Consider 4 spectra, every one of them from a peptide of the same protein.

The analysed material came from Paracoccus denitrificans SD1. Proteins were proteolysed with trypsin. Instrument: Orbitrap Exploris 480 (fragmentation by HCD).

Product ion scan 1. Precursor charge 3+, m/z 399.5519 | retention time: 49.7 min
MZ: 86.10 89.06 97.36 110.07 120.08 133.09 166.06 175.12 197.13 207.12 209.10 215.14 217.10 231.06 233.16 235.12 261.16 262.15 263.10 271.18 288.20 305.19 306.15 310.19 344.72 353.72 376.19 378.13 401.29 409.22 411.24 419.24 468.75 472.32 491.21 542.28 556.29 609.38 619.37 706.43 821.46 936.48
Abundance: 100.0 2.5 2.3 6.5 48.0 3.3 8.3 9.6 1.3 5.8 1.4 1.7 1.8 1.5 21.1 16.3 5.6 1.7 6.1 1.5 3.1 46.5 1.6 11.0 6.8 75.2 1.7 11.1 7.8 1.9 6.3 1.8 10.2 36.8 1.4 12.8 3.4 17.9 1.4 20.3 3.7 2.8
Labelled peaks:
86.10  imm. L/I
110.07  imm. H
120.08  imm. F
175.12  y1
207.12  internal PH-CO
209.10  internal HA
231.06  internal DD
233.16  a2
235.12  internal PH
261.16  b2
263.10  internal FD
271.18  y2-NH3
288.20  y2
305.19  y5 2+
353.72  y6 2+
376.19  b3
378.13  internal FDD
401.29  y3
411.24  y7 2+
419.24  internal PHAL
468.75  y8 2+
472.32  y4
491.21  b4
542.28  y9 2+
609.38  y5
706.43  y6
821.46  y7
936.48  y8
Proposed peptide: IFDDPHALIR, probability 99%

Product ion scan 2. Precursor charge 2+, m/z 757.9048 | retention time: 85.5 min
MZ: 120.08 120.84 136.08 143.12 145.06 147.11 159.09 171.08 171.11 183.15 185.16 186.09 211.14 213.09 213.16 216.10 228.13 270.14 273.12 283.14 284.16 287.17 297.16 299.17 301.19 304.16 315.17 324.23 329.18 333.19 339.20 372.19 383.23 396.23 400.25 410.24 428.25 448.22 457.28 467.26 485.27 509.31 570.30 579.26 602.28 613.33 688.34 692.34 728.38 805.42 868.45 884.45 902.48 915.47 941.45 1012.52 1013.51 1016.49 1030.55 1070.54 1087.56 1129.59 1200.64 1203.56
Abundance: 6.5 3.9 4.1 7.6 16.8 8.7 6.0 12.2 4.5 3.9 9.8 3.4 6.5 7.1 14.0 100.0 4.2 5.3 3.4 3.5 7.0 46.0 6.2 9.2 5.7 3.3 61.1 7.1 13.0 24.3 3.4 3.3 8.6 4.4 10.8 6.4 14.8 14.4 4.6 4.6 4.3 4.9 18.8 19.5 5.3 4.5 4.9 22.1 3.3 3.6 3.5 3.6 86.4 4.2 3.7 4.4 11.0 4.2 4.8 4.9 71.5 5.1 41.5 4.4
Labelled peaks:
143.12  internal AV-CO
145.06  b2
147.11  y1
159.09  imm. W
171.11  internal AV
183.15  internal PI-CO
185.16  internal VL-CO
186.09  internal GQ
211.14  internal PI
213.16  internal VL
216.10  b3
228.13  internal GAV
283.14  internal GQP
287.17  a4
297.16  b4-H2O
299.17  internal LGQ
315.17  b4
324.23  internal PIL
333.19  y2
339.20  internal QPI
396.23  internal LGQP
400.25  a5
410.24  b5-H2O
428.25  b5
448.22  y3
457.28  a6
467.26  b6-H2O
485.27  b6
570.30  internal PILMD
579.26  y4
613.33  b7
692.34  y5
805.42  y6
902.48  y7
1012.52  y8-H2O
1013.51  y8-NH3
1030.55  y8
1070.54  y9-NH3
1087.56  y9
1200.64  y10
Proposed peptide: SGAVLGQPILMDWK, probability 99%

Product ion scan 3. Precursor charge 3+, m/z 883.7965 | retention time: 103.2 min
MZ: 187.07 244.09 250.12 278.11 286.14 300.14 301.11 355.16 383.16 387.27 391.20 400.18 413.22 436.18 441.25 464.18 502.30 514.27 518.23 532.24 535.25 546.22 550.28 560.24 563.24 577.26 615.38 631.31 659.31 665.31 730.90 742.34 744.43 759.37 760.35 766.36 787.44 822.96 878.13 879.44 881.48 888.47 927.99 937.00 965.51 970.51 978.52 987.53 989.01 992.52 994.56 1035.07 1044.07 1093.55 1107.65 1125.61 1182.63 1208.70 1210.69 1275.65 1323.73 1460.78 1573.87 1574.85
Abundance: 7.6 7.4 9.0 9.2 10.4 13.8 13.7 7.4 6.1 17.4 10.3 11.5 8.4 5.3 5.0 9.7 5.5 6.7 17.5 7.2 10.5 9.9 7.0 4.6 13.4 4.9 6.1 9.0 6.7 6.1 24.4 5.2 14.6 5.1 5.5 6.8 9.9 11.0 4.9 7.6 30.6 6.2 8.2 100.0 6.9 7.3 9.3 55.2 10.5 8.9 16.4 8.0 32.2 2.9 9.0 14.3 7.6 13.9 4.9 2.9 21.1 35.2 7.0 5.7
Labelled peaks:
187.07  internal GE
244.09  internal EN
250.12  internal NY-CO
278.11  internal NY
286.14  b3
300.14  internal PMA
301.11  internal GEN
383.16  b4-NH3
387.27  y3
391.20  internal NYL
400.18  b4
413.22  internal PMAI
441.25  y7 2+
464.18  internal GENY
502.30  y4
535.25  a5
546.22  b5-NH3
550.28  internal PMAIH
563.24  b5
615.38  y5
659.31  b6-NH3
665.31  internal PMAIHD
730.90  y12 2+
744.43  y6
759.37  b7-H2O
760.35  b7-NH3
787.44  y13 2+
822.96  y14 2+
878.13  parent-NH3 3+
881.48  y7
888.47  y15 2+
927.99  y16-H2O 2+
937.00  y16 2+
978.52  y17-H2O 2+
987.53  y17 2+
994.56  y8
1035.07  y18-H2O 2+
1044.07  y18 2+
1107.65  y9
1125.61  y19 2+
1182.63  y20 2+
1208.70  y10
1275.65  y22 2+
1323.73  y11
1460.78  y12
1573.87  y13
Proposed peptide: VGENYLTPMAIHDTLIHEIDVLR, probability 99%

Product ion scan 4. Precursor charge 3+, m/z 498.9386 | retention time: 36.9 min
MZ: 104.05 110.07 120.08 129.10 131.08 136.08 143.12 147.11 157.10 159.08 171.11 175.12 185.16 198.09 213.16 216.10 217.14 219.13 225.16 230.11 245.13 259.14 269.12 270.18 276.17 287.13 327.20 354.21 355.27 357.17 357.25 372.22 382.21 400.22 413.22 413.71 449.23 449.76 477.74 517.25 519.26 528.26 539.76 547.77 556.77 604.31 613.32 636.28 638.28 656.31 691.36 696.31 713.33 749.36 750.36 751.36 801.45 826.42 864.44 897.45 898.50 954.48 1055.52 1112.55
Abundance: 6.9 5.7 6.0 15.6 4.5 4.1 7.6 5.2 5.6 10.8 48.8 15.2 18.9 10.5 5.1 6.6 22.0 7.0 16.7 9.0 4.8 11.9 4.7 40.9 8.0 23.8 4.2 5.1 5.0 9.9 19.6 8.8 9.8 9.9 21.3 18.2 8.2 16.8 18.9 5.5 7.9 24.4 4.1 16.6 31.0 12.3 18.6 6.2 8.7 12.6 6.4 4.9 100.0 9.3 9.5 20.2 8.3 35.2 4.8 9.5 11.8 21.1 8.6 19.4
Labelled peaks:
110.07  imm. H
129.10  internal GV-CO
131.08  internal GT-CO
143.12  a2
157.10  internal GV
159.08  internal GT
171.11  b2
175.12  y1
185.16  internal VI-CO
198.09  internal GTG-H2O
213.16  internal VI
216.10  internal GTG
230.11  internal TGA
259.14  y2-NH3
270.18  b3
276.17  y2
287.13  internal GTGA
327.20  internal GVIG
357.17  y6 2+
413.22  y3
413.71  y7 2+
449.23  y8 2+
477.74  y9 2+
519.26  y10-H2O 2+
547.77  y11-H2O 2+
556.77  y11 2+
604.31  y12-H2O 2+
613.32  y12 2+
656.31  y5
691.36  y14 2+
696.31  y6-NH3
713.33  y6
826.42  y7
897.45  y8
954.48  y9
1055.52  y10
1112.55  y11
Proposed peptide: IGVIGTGAIGQDHTR, probability 99%

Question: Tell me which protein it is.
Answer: Inositol 2-dehydrogenase (iolG, A1B2N1).

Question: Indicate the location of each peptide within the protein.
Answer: IGVIGTGAIGQDHTR (5-19), IFDDPHALIR (54-63), VGENYLTPMAIHDTLIHEIDVLR (159-181), SGAVLGQPILMDWK (259-272).

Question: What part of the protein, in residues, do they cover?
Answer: 62 of 336 residues (18%).